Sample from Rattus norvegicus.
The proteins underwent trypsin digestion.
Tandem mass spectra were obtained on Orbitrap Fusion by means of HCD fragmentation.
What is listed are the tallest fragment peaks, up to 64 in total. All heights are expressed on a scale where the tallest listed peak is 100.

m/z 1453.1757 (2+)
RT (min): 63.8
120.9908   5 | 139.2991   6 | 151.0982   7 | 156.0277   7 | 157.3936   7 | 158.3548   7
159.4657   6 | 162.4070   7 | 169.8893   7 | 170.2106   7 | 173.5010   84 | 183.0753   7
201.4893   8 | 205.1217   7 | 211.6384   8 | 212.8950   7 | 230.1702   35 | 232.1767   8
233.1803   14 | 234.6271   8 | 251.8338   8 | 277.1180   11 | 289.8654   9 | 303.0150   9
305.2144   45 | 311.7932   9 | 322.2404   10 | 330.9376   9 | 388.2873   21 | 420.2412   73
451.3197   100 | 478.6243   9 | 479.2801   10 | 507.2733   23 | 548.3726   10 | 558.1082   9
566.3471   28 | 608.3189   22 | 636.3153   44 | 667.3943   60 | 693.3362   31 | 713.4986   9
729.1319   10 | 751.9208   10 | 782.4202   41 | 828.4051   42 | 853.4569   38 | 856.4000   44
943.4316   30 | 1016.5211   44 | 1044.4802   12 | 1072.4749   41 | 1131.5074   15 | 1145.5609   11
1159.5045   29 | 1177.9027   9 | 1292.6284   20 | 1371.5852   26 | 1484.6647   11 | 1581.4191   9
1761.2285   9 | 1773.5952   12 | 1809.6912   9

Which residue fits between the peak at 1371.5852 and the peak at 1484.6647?
The residue matching the gap of 113.0795 is leucine or isoleucine (L/I), residue mass 113.0841.

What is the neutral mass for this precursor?
It is 2904.337 Da, since (m/z − 1.00728) × 2 gives that value.

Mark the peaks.
  277.1180 internal-EF
  305.2144 intact tag
  420.2412 b1
  451.3197 y1
  479.2801 a2
  507.2733 b2
  566.3471 y2
  608.3189 a3
  636.3153 b3
  667.3943 y3
  693.3362 b4
  782.4202 y4
  828.4051 a5
  853.4569 y5
  856.4000 b5
  943.4316 b6
  1016.5211 y6
  1044.4802 a7
  1072.4749 b7
  1131.5074 a8
  1145.5609 y7
  1159.5045 b8
  1292.6284 y8
  1371.5852 b10
  1484.6647 b11

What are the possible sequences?
[+304.2071]-DSEGYSESPDLEFEYADTDK[+304.2071]
Estimated probability: 0.99